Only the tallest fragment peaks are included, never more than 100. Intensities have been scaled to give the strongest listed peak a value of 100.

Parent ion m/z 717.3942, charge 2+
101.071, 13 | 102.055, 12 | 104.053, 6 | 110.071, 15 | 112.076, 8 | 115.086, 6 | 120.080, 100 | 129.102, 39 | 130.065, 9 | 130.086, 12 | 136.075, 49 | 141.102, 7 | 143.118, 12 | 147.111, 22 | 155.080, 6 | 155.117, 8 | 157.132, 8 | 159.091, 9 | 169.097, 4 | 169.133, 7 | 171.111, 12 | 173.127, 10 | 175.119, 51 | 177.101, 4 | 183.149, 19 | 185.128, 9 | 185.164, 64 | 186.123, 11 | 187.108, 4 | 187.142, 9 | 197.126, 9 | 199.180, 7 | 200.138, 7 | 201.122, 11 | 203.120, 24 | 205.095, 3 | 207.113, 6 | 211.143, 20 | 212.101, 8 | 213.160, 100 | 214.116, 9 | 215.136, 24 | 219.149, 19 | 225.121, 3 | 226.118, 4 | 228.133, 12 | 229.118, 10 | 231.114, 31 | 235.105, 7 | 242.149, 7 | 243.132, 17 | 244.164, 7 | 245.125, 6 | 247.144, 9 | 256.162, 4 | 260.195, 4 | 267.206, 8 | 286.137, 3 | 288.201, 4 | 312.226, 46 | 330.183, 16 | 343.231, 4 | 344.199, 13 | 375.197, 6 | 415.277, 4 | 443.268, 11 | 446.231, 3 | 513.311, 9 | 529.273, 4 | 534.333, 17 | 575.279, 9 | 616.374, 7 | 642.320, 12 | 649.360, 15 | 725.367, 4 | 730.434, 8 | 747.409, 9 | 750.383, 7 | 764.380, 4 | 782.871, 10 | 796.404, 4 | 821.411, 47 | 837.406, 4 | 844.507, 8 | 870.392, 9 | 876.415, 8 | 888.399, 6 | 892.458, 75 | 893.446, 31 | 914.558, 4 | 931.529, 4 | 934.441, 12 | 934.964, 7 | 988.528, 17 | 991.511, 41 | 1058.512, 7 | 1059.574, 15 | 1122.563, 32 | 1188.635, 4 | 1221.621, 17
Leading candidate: VLVMVAGDDLFVR
Estimated probability: 0.99
Could also be: -
Mods: none
Molecular formula: C65H108N16O18S
Precursor mass error: -0.7 ppm
Matched intensity: 53%
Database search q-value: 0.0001
Residues whose order the peaks leave open: V1-L2, L10-V12
Interpreted peaks:
104.053,imm. M
120.080,imm. F
143.118,internal VA-CO
171.111,internal VA
175.119,y(1)
185.164,a(2)
201.122,internal DL-CO
203.120,internal VM-CO
213.160,b(2)
219.149,internal FV-CO
228.133,internal VAG
229.118,internal DL
231.114,internal VM
247.144,internal FV
312.226,b(3)
330.183,internal VMV
344.199,internal LVM
443.268,b(4)
534.333,y(4)
649.360,y(5)
764.380,y(6)
821.411,y(7)
892.458,y(8)
991.511,y(9)
1122.563,y(10)
1221.621,y(11)

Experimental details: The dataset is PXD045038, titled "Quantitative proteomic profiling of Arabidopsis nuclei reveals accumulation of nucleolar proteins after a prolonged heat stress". Sample origin: Arabidopsis thaliana. Recorded for this sample: strain: Col-0; material: seedling nuclei; time: 15-day-old seedlings; medium: MS medium with 1% sucrose; extract: nuclear protein extract. Protease: trypsin. The mass spectrometer used for acquisition was Q Exactive Plus.